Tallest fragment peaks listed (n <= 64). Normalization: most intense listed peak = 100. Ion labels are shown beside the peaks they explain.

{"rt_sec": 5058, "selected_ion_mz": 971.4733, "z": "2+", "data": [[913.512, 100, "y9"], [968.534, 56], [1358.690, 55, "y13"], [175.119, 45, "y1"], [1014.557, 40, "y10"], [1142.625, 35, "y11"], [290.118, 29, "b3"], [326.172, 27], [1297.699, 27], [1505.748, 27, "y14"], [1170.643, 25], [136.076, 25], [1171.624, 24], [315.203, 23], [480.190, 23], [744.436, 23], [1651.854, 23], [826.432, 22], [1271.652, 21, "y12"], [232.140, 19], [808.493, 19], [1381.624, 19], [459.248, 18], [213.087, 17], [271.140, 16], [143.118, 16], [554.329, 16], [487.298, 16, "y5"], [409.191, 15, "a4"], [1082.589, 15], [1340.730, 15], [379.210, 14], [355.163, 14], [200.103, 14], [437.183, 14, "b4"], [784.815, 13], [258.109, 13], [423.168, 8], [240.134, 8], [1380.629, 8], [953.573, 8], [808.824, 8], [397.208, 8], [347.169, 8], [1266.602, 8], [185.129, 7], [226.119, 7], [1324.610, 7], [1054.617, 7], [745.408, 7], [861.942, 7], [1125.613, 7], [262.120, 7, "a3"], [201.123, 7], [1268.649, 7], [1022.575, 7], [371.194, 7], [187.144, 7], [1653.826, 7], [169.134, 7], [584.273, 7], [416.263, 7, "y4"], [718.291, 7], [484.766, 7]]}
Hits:
#1 TGMFFSEQTPESLAAAVR (confident, 99%)
Elemental formula: C85H132N22O28S; Theoretical neutral mass: 1940.9302 Da; Precursor mass error: +0.9 ppm; Explained intensity: 36%; Backbone bonds with an ion: 10 of 17; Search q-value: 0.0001; Precursor neutral mass: 1940.932 Da; Stretches of unproven order: T1-M3, P10-L13, A15-V17

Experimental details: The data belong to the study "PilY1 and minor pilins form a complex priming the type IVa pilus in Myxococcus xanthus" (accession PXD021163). Species sampled: Myxococcus xanthus DK 1622. Sample details: strain: DK1622 derivative. The digesting enzyme was trypsin. Mass spectrometer: Q Exactive.